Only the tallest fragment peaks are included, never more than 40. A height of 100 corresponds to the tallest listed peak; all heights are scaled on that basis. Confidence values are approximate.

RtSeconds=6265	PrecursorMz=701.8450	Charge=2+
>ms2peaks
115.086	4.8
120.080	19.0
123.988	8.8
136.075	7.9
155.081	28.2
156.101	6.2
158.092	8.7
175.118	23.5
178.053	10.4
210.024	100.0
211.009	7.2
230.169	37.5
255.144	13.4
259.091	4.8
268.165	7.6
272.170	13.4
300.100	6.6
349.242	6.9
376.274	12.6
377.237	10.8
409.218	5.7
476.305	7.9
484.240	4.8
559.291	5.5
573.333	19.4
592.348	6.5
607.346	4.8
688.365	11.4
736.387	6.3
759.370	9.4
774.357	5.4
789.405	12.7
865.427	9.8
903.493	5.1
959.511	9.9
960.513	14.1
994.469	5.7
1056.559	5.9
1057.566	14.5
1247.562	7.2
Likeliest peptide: (tmt)-FVMQ(deam)EEFSR [almost certain, 99%]
Modified residues: a TMT 6/10/11-plex tag on the N-terminus and deamidation on Q4
Calculated monoisotopic mass: 1401.6801 Da
Bonds covered: 7 of 8
Protein's organism: Homo sapiens
Measured neutral mass: 1401.675 Da
Order not fixed by the main ion series: F7-S8
Ions assigned:
- 230.169: intact tag
- 175.118: y1
- 120.080: imm F
- 377.237: b1
- 865.427: b5
- 158.092: y1-17
- 476.305: b2
- 349.242: a1
- 736.387: b4
- 409.218: y3
- 994.469: b6
- 607.346: b3

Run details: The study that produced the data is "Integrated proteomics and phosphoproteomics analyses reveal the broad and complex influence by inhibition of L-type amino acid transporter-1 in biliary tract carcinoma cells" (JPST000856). The sample derives from Homo sapiens. Conditions of this sample: strain: HuCCT1; material: biliary tract cancer cells; extract: whole proteome. Protein cleavage by trypsin. Spectra from Q Exactive.